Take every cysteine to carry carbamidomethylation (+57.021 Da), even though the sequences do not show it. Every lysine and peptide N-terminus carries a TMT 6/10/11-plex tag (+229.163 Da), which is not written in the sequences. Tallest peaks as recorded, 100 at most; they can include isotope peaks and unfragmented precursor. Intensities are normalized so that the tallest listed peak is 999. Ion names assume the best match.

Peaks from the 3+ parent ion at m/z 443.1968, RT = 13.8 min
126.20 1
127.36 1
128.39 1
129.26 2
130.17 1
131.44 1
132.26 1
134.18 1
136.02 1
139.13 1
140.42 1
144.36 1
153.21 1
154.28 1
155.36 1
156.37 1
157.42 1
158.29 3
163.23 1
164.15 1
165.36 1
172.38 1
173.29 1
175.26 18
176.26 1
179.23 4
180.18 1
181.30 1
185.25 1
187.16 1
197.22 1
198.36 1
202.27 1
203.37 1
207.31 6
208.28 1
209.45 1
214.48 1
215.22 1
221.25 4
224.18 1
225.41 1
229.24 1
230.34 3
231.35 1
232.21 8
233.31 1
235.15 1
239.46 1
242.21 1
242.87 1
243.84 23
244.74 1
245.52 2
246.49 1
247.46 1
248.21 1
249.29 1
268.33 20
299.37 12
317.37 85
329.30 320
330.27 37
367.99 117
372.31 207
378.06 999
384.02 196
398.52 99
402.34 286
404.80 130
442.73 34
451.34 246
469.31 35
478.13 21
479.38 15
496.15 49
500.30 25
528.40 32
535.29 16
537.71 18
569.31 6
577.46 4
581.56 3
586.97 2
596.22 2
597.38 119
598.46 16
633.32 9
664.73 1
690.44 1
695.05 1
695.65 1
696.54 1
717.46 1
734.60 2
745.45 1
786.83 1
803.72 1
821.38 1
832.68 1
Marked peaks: 329.30 [y3], 496.15 [y4], 317.37 [y5 2+], 478.13 [y4-H2O], 268.33 [y5-H3PO4 2+], 469.31 [b3-H3PO4], 597.38 [b4-H3PO4], 367.99 [b5-H3PO4 2+], 451.34 [b6-H3PO4 2+], 528.40 [b8-H3PO4 2+], 372.31 [a2 or y6-H2O 2+], 598.46 [b4-H3PO4 iso1]
Proposed sequence: LGS[Phospho]QHS[Phospho]PGR (99%)
Molecular formula: C46[13C]4H85N16[15N]O21P2
Monoisotopic mass: 1326.5686 Da
Error: -0.0 ppm
Explained intensity: 39%
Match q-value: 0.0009
Neutral mass: 1326.569 Da
Stretches of unproven order: L1-Q4, P7-R9

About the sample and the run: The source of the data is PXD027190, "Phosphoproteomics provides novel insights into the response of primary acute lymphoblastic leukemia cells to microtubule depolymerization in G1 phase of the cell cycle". The sample was taken from Homo sapiens. Sample details: strain: ALL-5 primary acute lymphoblastic leukemia cells; material: cells (G1 phase, elutriated); health: acute lymphoblastic leukemia; medium: Iscove's Modified Dulbecco's Medium with supplements; extract: phosphopeptide enriched (TiO2 and Fe-NTA). Peptides were produced with trypsin as the protease. Measured on Orbitrap Fusion Lumos. Fragment tolerance: 0.5 m/z.